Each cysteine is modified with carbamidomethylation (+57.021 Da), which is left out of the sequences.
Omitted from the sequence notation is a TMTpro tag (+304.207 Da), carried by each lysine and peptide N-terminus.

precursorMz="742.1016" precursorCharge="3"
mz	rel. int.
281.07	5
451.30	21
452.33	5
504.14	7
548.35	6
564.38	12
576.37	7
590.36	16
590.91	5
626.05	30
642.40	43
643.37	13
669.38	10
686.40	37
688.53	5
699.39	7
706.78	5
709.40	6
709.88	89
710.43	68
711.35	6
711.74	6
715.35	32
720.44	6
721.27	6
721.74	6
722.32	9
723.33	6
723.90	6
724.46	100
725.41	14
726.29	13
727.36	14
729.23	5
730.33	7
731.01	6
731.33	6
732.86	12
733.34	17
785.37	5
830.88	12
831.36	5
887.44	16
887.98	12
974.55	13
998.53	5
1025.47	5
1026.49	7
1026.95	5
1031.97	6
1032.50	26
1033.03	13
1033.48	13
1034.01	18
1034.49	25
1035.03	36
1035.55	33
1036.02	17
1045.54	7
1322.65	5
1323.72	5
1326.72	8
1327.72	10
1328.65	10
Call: TKNNLASCYLK, probability 0.99
Modified residues: only the fixed ones
Elemental formula: C80[13C]21H169N19[15N]6O27S
Calculated mass: 2223.2867 Da
Precursor error: -1.7 ppm
Share of listed intensity explained: 25%
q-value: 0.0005
Residues whose order the peaks leave open: T1-L5
Fragment matches: y3-NH3 at 710.43; b6²⁺ at 626.05; y1 at 451.30; b5²⁺ at 590.36; y4 at 887.44; y3 at 727.36; y5 at 974.55; y2 at 564.38; b10²⁺ at 887.98; b9²⁺ at 830.88; b7²⁺ at 669.38; y6 at 1045.54; y3-NH3 iso1 at 711.35; y3-H2O at 709.40; y1 iso1 at 452.33

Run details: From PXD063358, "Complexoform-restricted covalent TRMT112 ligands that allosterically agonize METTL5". The specimen is from Homo sapiens. Sample details: strain: Ramos; material: cells; extract: streptavidin enrichment of probe-labelled proteins (protein-directed ABPP); method: TMT multiplex, MS3, Orbitrap; multiplexed conditions: DMSO or competitors FWG-1A, FWG-1B, FWG-2A, FWG-2B (50 µM, 3 h) followed by alkyne probes FWG-3A, FWG-3B, FWG-4A, FWG-4B (10 µM, 1 h); fraction: 10. Digestion was done with trypsin. Ions fragmented via CID. Expect fragment mass errors of up to 0.5 m/z.